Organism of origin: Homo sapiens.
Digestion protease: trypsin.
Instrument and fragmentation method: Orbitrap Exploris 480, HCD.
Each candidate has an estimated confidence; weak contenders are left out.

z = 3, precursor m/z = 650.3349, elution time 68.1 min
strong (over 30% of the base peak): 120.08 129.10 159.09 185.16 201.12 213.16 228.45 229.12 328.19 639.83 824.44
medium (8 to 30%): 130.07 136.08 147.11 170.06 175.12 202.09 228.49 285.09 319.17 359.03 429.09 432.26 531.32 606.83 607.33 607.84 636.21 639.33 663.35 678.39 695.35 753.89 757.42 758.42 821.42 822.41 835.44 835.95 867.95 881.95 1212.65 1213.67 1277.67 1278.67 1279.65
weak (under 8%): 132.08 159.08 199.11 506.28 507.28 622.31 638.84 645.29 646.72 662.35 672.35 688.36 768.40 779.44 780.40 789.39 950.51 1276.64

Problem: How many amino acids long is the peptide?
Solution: Its length is 17 residues.

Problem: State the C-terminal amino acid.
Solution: That is arginine (R).

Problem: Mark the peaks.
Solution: 120.08 -> immonium F | 159.09 -> immonium W | 175.12 -> y1 | 319.17 -> y3 | 432.26 -> y4 | 531.32 -> y5 | 662.35 -> y12^2 | 678.39 -> y6 | 779.44 -> y7 | 824.44 -> y15^2 | 881.95 -> y16^2 | 950.51 -> y9-NH3

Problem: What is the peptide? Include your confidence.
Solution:
#1 WDPARLNESTTFVLGSR (prob. 99%)

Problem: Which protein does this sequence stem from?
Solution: Deoxynucleotidyltransferase terminal-interacting protein 1 (DNTTIP1, Q9H147), residues 202 to 218.